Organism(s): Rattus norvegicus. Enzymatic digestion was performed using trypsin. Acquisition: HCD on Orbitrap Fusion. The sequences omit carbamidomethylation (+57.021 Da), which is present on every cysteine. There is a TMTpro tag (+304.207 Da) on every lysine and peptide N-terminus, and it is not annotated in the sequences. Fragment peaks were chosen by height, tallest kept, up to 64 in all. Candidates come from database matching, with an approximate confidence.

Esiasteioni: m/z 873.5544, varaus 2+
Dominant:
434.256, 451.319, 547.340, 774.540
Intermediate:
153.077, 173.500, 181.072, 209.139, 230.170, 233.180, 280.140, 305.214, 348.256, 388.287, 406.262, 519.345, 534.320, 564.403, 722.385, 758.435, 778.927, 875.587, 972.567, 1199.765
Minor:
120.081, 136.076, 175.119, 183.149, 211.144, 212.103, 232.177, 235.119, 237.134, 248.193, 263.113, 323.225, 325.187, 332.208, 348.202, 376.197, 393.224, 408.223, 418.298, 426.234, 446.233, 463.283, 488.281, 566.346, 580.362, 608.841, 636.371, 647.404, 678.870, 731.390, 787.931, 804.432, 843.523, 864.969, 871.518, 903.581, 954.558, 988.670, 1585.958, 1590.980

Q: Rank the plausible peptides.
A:
* EIPNLTPLIK | confident

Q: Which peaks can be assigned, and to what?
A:
* 183.149 = int. IP-CO
* 211.144 = int. IP
* 212.103 = int. PN
* 305.214 = intact tag
* 325.187 = int. IPN
* 406.262 = a1
* 426.234 = int. PNLT
* 434.256 = b1
* 451.319 = y1
* 519.345 = a2
* 547.340 = b2
* 564.403 = y2
* 636.371 = int. PNLTPL
* 758.435 = b4
* 774.540 = y4
* 843.523 = a5
* 871.518 = b5
* 875.587 = y5
* 954.558 = b6-H2O
* 972.567 = b6
* 988.670 = y6
* 1199.765 = y8

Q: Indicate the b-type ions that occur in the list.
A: b1, b2, b4, b5 and b6.